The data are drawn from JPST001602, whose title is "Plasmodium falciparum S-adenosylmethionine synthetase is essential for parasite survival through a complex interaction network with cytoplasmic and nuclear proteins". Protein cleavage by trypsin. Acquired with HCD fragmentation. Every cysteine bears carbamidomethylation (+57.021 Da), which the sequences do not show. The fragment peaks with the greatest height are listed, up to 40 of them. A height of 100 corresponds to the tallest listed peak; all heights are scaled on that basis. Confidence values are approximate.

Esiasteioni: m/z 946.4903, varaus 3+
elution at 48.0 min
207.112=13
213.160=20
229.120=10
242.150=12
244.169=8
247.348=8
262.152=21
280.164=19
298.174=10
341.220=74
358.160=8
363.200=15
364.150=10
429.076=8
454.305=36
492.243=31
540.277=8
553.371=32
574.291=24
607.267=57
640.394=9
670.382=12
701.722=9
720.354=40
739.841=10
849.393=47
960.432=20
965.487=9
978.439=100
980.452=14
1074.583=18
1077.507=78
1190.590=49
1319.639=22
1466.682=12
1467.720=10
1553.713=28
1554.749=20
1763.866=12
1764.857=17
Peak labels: {"y8": 978.439, "y9": 1077.507, "b3": 341.220, "y5": 607.267, "y10": 1190.590, "y7": 849.393, "y6": 720.354, "b4": 454.305, "b5": 553.371, "y4": 492.243, "y13": 1553.713, "PLSFE internal": 574.291, "y11": 1319.639, "y2": 262.152, "b2": 213.160, "y8-H2O": 960.432, "PLS-H2O internal": 280.164, "b10": 1074.583, "y15 iso1": 1764.857, "y3": 363.200, "y12": 1466.682, "y15": 1763.866, "QL internal": 242.150, "SFE internal": 364.150, "VE internal": 229.120, "PLS internal": 298.174, "b6": 640.394, "VEE internal": 358.160}
Assignment: LVQLVSFTGEPLSFELVEELDETSR (0.99)
PTMs: none | Elemental formula: C127H201N29O44 | Theoretical neutral mass: 2836.4382 Da | Matched intensity: 87% | Measured neutral mass: 2836.449 Da